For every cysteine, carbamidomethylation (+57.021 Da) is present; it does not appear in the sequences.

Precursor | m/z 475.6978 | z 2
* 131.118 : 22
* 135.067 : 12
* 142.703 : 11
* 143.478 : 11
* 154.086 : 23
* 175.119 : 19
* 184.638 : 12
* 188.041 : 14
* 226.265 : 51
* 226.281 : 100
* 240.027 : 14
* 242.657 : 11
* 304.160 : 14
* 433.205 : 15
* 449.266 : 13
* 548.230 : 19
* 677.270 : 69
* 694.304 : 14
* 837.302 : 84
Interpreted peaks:
175.12	y1+
304.16	y2+
433.21	y3+
548.23	y4+
677.27	y5+
837.30	y6+
Putative peptide: LCEDEER, near certain
Cleavages seen: 6 of 6 | Protein match: ABC transporter domain-containing protein (CHLRE_01g034950v5, A0A2K3E754) | Neutral mass: 949.381 Da | Order not shown by the fragments: none

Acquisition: The study covers Synechocystis sp. PCC 6803 and Chlamydomonas reinhardtii. Recorded for this sample: extract: co-immunoprecipitation eluate, in-gel trypsin digest. Digested with trypsin. Fragmentation: HCD.